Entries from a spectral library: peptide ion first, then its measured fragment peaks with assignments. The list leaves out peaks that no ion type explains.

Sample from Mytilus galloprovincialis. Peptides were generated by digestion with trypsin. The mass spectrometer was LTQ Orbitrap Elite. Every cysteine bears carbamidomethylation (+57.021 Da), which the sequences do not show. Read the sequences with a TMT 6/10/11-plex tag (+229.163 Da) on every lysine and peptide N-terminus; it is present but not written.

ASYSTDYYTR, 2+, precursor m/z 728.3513
136.0755=58 "Y immonium" | 158.0920=6 "y1-NH3" | 175.1190=30 "y1" | 223.1074=7 "internal SY-CO" | 230.1699=40 "tag ion" | 251.1019=7 "internal SY" | 259.1398=15 "y2-NH3" | 273.2122=12 "a1" | 301.2067=9 "b1" | 304.1144=6 "internal STD" |
360.2449=5 "a2" | 388.2399=9 "b2" | 422.2022=7 "y3-NH3" | 439.2293=6 "y3" | 523.3058=7 "a3" | 551.3001=10 "b3" | 602.2922=76 "y4" | 638.3357=11 "b4" | 717.3201=5 "y5" | 854.4082=100 "b6" |
905.3968=13 "y7" | 989.4739=8 "a7" | 1017.4719=20 "b7" | 1068.4595=8 "y8" | 1155.4929=27 "y9"
Conf.: 99%

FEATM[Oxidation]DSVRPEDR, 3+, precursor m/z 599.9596
120.0811=23 "F immonium" | 175.1191=94 "y1" | 230.1704=100 "tag ion" | 290.1470=22 "y2" | 349.2458=28 "a1" | 377.2405=26 "b1" | 478.2879=25 "a2" | 499.2138=21 "y4-NH3" | 506.2834=49 "b2" | 516.2408=89 "y4" |
577.3220=48 "b3" | 655.3109=15 "y5-NH3" | 678.3673=36 "b4" | 841.4196=25 "y7-NH3" | 876.4305=37 "b6-CH4SO"
Conf.: 99%

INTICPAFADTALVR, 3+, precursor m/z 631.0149
120.0807=31 "F immonium" | 133.0428=23 "C(cam) immonium" | 141.1022=8 "internal PA-CO" | 169.0973=6 "internal PA" | 175.1190=12 "y1" | 230.1702=12 "tag ion" | 316.1676=5 "internal PAF" | 329.1284=7 "internal CPA" | 343.2546=11 "b1" | 457.2966=31 "b2" |
530.3501=23 "a3" | 540.3338=7 "b3-H2O" | 558.3442=100 "b3" | 643.4349=16 "a4" | 671.4276=41 "b4" | 674.3826=10 "y6" | 745.4202=28 "y7" | 803.4614=10 "a5" | 831.4570=31 "b5" | 892.4866=34 "y8" |
963.5270=10 "y9" | 999.5408=8 "b7" | 1060.5787=42 "y10" | 1220.6035=18 "y11"
Conf.: 99%

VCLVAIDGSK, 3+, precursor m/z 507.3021
230.1700=32 "tag ion" | 329.2387=15 "b1" | 376.2758=7 "y1" | 461.2710=6 "a2" | 489.2694=81 "b2" | 502.3182=11 "y3-H2O" | 520.3289=40 "y3" | 574.3585=39 "a3" | 602.3541=100 "b3" | 617.3447=17 "y4-H2O" |
635.3564=72 "y4" | 673.4263=8 "a4" | 701.4235=79 "b4" | 748.4361=7 "y5" | 772.4596=39 "b5" | 801.4610=8 "y6-H2O" | 819.4707=7 "y6"
Conf.: 99%

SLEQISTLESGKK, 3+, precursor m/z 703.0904
230.1700=100 "tag ion" | 317.2026=26 "b1" | 376.2763=29 "y1" | 430.2880=18 "b2" | 559.3281=48 "b3" | 659.3915=16 "a4" | 687.3875=74 "b4" | 800.4698=26 "b5" | 877.5851=34 "y4" | 988.5469=18 "b7" |
1006.6250=17 "y5" | 1230.6777=19 "b9" | 1307.7827=60 "y8" | 1420.8811=14 "y9"
Conf.: 99%